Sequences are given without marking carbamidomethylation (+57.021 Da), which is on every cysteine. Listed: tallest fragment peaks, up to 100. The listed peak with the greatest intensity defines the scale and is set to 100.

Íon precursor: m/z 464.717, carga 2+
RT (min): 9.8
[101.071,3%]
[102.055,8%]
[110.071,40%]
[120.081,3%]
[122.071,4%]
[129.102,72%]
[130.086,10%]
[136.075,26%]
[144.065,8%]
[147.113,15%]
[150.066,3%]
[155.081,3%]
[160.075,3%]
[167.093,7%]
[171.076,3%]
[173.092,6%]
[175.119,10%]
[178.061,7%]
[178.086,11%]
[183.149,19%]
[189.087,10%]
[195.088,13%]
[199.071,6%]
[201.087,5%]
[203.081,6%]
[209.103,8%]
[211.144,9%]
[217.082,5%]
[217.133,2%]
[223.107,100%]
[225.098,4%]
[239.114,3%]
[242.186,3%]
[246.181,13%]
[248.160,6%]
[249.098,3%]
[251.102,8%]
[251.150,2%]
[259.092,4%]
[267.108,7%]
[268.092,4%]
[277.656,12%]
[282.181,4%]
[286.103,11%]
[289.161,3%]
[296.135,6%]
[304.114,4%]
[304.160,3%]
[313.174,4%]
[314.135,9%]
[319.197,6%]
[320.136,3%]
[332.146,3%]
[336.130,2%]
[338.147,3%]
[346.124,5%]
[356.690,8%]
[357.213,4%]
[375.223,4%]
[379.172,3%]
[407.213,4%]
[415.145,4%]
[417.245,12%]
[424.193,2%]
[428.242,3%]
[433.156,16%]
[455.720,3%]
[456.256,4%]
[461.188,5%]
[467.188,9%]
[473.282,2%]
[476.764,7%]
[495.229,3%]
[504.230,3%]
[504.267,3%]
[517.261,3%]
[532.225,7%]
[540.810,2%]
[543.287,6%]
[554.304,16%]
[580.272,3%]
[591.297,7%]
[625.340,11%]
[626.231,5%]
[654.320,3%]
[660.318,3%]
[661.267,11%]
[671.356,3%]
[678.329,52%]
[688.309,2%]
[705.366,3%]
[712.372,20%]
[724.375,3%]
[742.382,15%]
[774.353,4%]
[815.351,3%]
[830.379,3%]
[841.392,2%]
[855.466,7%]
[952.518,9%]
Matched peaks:
m/z 147.113: y1 +K
m/z 246.181: y2 +V
m/z 375.223: y3 +E
m/z 504.267: y4 +E
m/z 591.297: y5 +S
m/z 678.329: y6 +S
m/z 841.392: y7 +Y
m/z 251.102: b2 +SY
m/z 129.102: y1-H2O
m/z 130.086: y1-NH3
m/z 357.213: y3-H2O
m/z 660.318: y6-H2O
m/z 223.107: a2
m/z 286.103: int. SSE-H2O
m/z 304.114: int. SSE
m/z 346.124: int. SEE
m/z 433.156: int. SSEE
m/z 102.055: immonium E
m/z 136.075: immonium Y
Call: SYSSEEVK
ID confidence: 99%
Mods: none
Monoisotopic mass: 927.4185 Da
Bond coverage: 7 of 7
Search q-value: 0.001
Organism: Homo sapiens
Order not fixed by the main ion series: none

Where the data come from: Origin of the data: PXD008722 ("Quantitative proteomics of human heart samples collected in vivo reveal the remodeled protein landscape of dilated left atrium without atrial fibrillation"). organism=Homo sapiens. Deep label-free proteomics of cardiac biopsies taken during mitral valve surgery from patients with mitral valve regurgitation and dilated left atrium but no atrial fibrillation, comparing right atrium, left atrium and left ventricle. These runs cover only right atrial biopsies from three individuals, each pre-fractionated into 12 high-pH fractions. Recorded for this sample: material: right atrium biopsy; clinical group: mitral valve regurgitation; fraction: 4. Enzyme used for proteolysis: trypsin. MS/MS on Q Exactive, fragmentation by HCD.